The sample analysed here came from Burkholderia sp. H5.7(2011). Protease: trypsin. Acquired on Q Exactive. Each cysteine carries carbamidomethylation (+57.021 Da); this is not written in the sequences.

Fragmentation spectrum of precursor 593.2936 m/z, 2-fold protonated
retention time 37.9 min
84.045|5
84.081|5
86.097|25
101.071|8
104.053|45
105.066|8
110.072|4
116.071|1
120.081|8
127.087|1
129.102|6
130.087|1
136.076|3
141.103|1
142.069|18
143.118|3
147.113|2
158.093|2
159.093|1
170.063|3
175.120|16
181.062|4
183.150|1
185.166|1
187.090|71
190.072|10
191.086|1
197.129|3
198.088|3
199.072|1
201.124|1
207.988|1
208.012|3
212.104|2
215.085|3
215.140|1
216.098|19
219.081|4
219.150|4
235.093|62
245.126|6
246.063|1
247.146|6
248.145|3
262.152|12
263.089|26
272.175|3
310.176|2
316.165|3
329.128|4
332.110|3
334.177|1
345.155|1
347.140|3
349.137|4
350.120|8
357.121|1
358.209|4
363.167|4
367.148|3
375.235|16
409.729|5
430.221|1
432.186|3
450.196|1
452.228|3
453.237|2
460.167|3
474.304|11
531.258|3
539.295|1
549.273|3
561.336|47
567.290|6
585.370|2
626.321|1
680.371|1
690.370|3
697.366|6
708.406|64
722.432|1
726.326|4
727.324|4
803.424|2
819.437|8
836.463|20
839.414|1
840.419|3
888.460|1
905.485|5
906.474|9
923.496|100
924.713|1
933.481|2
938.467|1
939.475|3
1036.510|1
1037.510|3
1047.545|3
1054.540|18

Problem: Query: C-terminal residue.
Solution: Arginine [R].

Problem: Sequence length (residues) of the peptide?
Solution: The peptide is 10 residues long.

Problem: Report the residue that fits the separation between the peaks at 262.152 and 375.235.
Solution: The gap equals 113.083 and corresponds to leucine or isoleucine (L/I), which has a residue mass of 113.084.

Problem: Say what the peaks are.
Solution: 175.120 [y1 +R], 262.152 [y2 +S], 375.235 [y3 +L], 474.304 [y4 +V], 561.336 [y5 +S], 708.406 [y6 +F], 836.463 [y7 +Q], 923.496 [y8 +S], 1054.540 [y9 +M], 263.089 [b2 +MM], 350.120 [b3 +S], 158.093 [y1-NH3], 245.126 [y2-NH3], 358.209 [y3-NH3], 819.437 [y7-NH3], 409.729 [y7-H2O^2+], 905.485 [y8-H2O], 906.474 [y8-NH3], 1037.510 [y9-NH3], 332.110 [b3-H2O], 460.167 [b4-H2O], 235.093 [a2], 191.086 [int. MS-CO], 198.088 [int. SQ-H2O], 201.124 [int. LS], 216.098 [int. SQ], 219.081 [int. MS], 316.165 [int. FSV-H2O], 329.128 [int. MSQ-H2O], 334.177 [int. FSV], 345.155 [int. SQF-H2O], 347.140 [int. MSQ], 363.167 [int. SQF], 450.196 [int. SQFS], 84.045 [imm(Q-NH3)], 86.097 [imm(L/I)], 101.071 [imm(Q)], 104.053 [imm(M)], 120.081 [imm(F)]

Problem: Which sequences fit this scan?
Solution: MMSQFSVLSR - 0.99

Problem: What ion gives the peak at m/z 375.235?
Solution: The ion y3 accounts for m/z 375.235: the last 3 residues (LSR), charge 1+.